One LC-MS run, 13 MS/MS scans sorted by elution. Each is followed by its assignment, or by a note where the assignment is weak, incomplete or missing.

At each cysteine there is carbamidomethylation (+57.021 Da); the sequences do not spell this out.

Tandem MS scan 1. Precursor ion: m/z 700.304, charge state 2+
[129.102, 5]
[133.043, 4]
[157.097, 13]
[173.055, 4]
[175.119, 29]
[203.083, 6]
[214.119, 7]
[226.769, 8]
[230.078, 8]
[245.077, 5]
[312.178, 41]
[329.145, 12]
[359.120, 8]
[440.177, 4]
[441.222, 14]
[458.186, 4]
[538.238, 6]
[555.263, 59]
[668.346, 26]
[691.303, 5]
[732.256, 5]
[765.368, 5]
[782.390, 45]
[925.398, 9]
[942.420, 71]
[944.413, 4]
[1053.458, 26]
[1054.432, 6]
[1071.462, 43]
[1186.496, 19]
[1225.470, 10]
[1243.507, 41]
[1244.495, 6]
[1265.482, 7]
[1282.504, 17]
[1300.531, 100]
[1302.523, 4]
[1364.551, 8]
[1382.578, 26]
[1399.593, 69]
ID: VGGDECNINEHR, high
Share of listed intensity explained: 88%; Cleavage: one end was not made by the enzyme; Order not shown by the fragments: none
Matched peaks: 129.102: a2 | 133.043: immonium C(cam) | 157.097: b2 | 173.055: internal-GD | 175.119: y1 | 214.119: b3 | 230.078: internal-GGD | 245.077: internal-DE | 312.178: y2 | 329.145: b4 | 359.120: internal-GGDE | 440.177: b5-18 | 441.222: y3 | 458.186: b5 | 538.238: y4-17 | 555.263: y4 | 668.346: y5 | 691.303: parent-18(2+) | 732.256: b7 | 765.368: y6-17 | 782.390: y6 | 925.398: y7-17 | 942.420: y7 | 1053.458: y8-18 | 1054.432: y8-17 | 1071.462: y8 | 1186.496: y9 | 1243.507: y10 | 1300.531: y11 | 1399.593: parent

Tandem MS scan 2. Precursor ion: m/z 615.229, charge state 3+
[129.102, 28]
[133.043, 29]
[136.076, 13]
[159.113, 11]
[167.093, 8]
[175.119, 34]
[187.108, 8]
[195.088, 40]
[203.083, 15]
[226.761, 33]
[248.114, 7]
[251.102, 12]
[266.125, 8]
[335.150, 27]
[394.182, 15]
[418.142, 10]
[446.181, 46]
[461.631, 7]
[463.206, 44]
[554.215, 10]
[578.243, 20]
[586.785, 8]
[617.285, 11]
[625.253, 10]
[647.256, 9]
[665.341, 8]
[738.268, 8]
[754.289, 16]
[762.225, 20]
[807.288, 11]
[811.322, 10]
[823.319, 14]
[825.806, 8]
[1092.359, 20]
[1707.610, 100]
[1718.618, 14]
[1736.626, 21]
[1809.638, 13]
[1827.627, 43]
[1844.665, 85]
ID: no confident match

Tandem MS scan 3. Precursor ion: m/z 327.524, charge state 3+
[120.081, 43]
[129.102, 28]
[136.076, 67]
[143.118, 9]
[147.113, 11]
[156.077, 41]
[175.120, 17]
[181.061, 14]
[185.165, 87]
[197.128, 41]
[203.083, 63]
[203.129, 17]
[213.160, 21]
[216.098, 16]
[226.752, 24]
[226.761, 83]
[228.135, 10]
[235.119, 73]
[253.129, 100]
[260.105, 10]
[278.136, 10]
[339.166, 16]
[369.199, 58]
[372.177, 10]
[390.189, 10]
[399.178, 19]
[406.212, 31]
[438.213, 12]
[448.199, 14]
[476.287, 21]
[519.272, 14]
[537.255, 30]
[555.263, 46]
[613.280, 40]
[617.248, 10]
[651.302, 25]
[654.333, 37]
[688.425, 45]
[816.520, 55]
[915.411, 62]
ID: KLAYVVCK, very low
Matched peaks: 129.102: y1-18 | 136.076: immonium Y | 147.113: y1 | 406.212: y3 | 476.287: b4

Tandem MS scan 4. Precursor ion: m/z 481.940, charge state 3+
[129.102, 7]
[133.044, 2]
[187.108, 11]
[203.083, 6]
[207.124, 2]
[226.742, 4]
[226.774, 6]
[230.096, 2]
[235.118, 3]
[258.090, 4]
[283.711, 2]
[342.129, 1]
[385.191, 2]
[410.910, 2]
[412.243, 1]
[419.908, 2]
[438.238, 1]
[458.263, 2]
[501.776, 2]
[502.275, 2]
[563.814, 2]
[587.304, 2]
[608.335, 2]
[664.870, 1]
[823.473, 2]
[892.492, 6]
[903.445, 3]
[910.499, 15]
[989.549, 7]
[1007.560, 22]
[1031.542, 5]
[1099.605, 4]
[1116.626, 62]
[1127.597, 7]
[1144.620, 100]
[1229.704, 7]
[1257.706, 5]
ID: LKRPVNDSPHIAP, high
Share of listed intensity explained: 80%; Cleavage: one end was not made by the enzyme; Order not shown by the fragments: L1-D7
Matched peaks: 187.108: y2 | 207.124: internal-PH-28 | 235.118: internal-PH | 412.243: b7(2+) | 563.814: b10-18(2+) | 664.870: b12(2+) | 823.473: b7 | 892.492: b8-18 | 910.499: b8 | 989.549: b9-18 | 1007.560: b9 | 1116.626: a10 | 1127.597: b10-17 | 1144.620: b10 | 1229.704: a11 | 1257.706: b11

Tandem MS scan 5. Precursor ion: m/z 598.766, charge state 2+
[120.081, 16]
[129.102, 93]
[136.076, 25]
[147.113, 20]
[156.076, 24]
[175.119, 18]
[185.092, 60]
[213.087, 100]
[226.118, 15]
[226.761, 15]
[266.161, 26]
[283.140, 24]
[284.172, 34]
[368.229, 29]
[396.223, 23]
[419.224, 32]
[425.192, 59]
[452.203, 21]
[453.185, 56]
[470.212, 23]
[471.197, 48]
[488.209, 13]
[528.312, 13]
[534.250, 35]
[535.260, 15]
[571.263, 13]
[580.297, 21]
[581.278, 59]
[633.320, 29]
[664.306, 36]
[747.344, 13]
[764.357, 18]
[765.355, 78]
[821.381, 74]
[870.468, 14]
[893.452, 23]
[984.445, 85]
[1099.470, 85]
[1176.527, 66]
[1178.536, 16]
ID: PDYGMVDNGTK, high
Share of listed intensity explained: 45%; Cleavage: one end was not made by the enzyme; Order not shown by the fragments: N8-T10
Matched peaks: 129.102: y1-18 | 136.076: immonium Y | 147.113: y1 | 185.092: a2 | 213.087: b2 | 419.224: y4 | 534.250: y5 | 633.320: y6 | 764.357: y7 | 821.381: y8 | 984.445: y9 | 1099.470: y10

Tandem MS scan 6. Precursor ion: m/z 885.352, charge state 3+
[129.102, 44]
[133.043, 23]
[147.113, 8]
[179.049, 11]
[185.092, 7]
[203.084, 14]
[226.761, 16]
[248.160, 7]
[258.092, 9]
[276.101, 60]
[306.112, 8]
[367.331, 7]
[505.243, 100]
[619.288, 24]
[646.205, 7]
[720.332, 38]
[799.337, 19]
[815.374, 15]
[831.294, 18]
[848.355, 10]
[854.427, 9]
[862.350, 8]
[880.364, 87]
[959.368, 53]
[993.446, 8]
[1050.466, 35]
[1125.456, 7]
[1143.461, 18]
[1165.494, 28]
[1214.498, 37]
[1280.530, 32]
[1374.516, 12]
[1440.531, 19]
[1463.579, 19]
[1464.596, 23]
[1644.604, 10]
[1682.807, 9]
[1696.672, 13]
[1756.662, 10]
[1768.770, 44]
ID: KSGPPCGDCPSACDDGLCTNPCTK, high
Share of listed intensity explained: 71%; Cleavage: one end was not made by the enzyme; Order not shown by the fragments: K1-D8, P10-S11, P21-C22
Matched peaks: 129.102: y1-18 | 133.043: immonium C(cam) | 147.113: y1 | 185.092: internal-PS | 248.160: y2 | 258.092: internal-PC | 505.243: y4 | 619.288: y5 | 720.332: y6 | 799.337: b8 | 831.294: b16(2+) | 848.355: y15(2+) | 862.350: y7-18 | 880.364: y7 | 959.368: b9 | 993.446: y8 | 1050.466: y9 | 1125.456: b11-18 | 1143.461: b11 | 1165.494: y10 | 1214.498: b12 | 1280.530: y11 | 1374.516: b13 | 1440.531: y12 | 1756.662: b17-18

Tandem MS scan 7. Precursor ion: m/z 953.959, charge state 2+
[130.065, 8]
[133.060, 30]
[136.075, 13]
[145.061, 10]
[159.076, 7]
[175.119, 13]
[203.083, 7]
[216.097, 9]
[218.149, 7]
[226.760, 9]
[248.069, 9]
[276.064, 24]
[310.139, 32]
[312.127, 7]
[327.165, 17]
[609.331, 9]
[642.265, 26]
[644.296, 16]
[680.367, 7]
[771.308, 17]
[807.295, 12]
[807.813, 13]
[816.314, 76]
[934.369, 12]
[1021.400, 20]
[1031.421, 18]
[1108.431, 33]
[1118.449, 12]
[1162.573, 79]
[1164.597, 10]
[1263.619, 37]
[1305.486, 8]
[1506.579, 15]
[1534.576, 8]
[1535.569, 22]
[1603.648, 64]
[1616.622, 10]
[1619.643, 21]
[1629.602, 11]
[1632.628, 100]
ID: none found

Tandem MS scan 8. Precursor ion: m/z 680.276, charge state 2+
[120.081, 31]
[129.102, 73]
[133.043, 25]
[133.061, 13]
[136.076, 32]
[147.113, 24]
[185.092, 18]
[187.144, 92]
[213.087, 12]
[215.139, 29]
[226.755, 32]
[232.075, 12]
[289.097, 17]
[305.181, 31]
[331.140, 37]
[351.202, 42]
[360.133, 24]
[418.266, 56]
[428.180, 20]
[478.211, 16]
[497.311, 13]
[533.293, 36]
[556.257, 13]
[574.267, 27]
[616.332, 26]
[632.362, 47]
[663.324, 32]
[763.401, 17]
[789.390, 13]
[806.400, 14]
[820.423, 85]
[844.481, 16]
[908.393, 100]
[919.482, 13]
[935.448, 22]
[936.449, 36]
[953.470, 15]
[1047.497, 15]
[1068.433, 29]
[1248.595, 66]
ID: SGFCPMDDFQR, low
Matched peaks: 120.081: immonium F | 133.043: immonium C(cam) | 908.393: y7 | 1068.433: y8

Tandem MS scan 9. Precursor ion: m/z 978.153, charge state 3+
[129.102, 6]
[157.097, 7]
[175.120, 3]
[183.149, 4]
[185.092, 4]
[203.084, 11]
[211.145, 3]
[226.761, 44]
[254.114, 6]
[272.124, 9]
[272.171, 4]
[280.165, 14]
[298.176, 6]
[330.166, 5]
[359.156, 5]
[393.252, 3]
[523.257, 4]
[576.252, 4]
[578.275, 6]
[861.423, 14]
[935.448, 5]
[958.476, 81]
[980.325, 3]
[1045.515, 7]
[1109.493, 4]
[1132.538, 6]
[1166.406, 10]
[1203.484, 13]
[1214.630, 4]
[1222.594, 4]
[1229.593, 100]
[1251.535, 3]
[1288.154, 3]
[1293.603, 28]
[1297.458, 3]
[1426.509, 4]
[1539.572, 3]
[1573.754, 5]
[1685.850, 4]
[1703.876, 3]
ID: (carb)-LDSPVSNSEHIAPLSLPSSPPSVGSVCR, low
Matched peaks: 129.102: a1 | 157.097: b1 | 175.120: y1 | 183.149: internal-PL-28 | 185.092: internal-SP | 211.145: internal-PL | 254.114: b2-18 | 272.124: b2 | 280.165: internal-PLS-18 | 298.176: internal-PLS | 330.166: y6-18(2+) | 359.156: b3 | 523.257: y10(2+) | 578.275: y5 | 861.423: y8 | 958.476: y9 | 1045.515: y10 | 1109.493: b10 | 1132.538: y11 | 1229.593: y12 | 1293.603: b12 | 1573.754: b15-17 | 1685.850: b16-18 | 1703.876: b16

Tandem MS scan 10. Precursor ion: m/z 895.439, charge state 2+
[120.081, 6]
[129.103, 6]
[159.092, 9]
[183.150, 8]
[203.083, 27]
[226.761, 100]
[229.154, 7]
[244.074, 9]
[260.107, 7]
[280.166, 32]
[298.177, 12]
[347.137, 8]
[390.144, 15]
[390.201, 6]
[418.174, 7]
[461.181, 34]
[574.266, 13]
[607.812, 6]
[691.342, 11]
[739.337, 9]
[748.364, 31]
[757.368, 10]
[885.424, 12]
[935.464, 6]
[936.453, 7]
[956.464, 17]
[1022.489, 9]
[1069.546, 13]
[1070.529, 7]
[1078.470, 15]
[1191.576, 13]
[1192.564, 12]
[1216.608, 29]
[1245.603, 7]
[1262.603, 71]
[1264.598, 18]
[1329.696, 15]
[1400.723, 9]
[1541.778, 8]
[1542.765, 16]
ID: (carb)-SMQAIFLAHGPGFNEK, fairly high
Share of listed intensity explained: 34%; Order not shown by the fragments: S1-Q3, P11-F13, N14-K16
Matched peaks: 120.081: immonium F | 129.103: y1-18 | 244.074: b2-18 | 390.144: b3 | 390.201: y3 | 461.181: b4 | 574.266: b5 | 691.342: y6 | 748.364: y7 | 885.424: y8 | 956.464: y9 | 1069.546: y10 | 1216.608: y11 | 1329.696: y12 | 1400.723: y13

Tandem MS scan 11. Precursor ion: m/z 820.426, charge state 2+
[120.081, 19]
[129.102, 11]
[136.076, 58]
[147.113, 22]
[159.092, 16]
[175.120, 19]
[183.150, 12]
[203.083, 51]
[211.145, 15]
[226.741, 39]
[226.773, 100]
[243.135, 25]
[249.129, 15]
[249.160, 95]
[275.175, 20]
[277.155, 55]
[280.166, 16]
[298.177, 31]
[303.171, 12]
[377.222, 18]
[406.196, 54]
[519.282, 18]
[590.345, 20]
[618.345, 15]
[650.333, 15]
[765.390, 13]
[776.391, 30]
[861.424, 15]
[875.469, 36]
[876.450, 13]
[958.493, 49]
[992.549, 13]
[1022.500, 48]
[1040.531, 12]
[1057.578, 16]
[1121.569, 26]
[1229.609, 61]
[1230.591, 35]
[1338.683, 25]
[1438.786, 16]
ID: PLSLPSSPPSVGSVCR, fairly high
Share of listed intensity explained: 18%; Cleavage: one end was not made by the enzyme; Order not shown by the fragments: P1-L2, P5-S7, P9-C15
Matched peaks: 175.120: y1 | 183.150: a2 | 211.145: b2 | 280.166: b3-18 | 298.177: b3 | 861.424: y8 | 958.493: y9 | 1229.609: y12

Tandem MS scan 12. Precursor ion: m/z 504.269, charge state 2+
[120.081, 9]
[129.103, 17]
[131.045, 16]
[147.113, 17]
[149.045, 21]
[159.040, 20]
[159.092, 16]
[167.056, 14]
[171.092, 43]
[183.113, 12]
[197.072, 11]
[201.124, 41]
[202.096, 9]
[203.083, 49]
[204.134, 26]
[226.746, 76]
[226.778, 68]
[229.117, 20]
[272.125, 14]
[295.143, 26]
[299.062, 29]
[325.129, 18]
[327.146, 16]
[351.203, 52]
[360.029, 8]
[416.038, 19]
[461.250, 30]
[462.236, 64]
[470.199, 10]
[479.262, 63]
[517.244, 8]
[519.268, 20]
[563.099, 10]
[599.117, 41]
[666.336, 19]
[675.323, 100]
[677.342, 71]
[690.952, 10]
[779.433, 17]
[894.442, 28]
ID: LDLFGTWR, medium
Matched peaks: 120.081: immonium F | 159.092: immonium W | 201.124: a2 | 229.117: b2 | 519.268: y4 | 666.336: y5 | 779.433: y6 | 894.442: y7

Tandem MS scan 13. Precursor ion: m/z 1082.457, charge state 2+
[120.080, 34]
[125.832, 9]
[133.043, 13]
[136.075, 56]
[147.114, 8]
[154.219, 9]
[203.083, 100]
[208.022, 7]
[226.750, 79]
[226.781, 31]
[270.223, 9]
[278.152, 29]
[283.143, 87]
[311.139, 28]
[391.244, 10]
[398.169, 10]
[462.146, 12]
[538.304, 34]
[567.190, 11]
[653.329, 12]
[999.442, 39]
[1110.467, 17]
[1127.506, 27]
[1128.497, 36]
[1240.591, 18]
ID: YFSDCSYIQCWDFIMK as its M+1 isotope, high
Share of listed intensity explained: 60%; Order not shown by the fragments: Y1-F2, D4-Y7, C10-W11
Matched peaks: 120.080: immonium F | 133.043: immonium C(cam) | 136.075: immonium Y | 147.114: y1 | 278.152: y2 | 283.143: a2 | 311.139: b2 | 391.244: y3 | 398.169: b3 | 462.146: internal-CWD | 538.304: y4 | 653.329: y5 | 999.442: y7 | 1110.467: y8-17 | 1127.506: y8 | 1240.591: y9

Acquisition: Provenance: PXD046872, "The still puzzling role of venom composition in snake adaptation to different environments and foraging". Sample details: material: venom (pooled per species); extract: in-solution tryptic digest (FASP); setting: wild-caught, Amazon rainforest. Protease used: trypsin. The instrument was Orbitrap Exploris 480.